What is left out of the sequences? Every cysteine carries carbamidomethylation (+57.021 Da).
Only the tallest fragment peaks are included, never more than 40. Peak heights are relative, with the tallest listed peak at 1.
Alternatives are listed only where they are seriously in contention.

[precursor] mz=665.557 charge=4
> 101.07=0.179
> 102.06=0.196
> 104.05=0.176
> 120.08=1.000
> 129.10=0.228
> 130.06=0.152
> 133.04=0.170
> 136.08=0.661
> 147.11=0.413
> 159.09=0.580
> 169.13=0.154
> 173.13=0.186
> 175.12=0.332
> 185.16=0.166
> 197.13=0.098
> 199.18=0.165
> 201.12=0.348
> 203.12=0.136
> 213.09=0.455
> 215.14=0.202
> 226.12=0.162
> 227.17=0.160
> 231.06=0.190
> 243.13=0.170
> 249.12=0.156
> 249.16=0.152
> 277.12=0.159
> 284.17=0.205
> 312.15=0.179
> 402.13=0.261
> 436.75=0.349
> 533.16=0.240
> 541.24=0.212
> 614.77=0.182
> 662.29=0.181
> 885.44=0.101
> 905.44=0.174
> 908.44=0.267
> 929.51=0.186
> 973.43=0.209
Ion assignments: imm Q at 101.07, imm E at 102.06, imm M at 104.05, y1-H2O at 129.10, y1 at 147.11, imm W at 159.09, b2 at 231.06, int. PDV at 312.15, b4 at 402.13, y7++ at 436.75, b5 at 533.16, int. PSHPQD at 662.29, y8 at 929.51
Proposed sequence: DDGNMPDVPSHPQDPQGPSLEWLK
Probability correct: 0.90
Modifications: none
Theoretical neutral mass: 2658.2020 Da
Matched intensity: 34%
Bond coverage: 6 of 23
Protein match: NADH dehydrogenase [ubiquinone] 1 alpha subcomplex subunit 3 (NDUFA3, O95167)
Taxon: Homo sapiens
Neutral mass: 2658.199 Da

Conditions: Organism(s): Homo sapiens. Conditions of this sample: material: colorectal tissue, microdissected cells (FFPE); clinical group: normal mucosa. Protein cleavage by trypsin. Precursors were fragmented using HCD.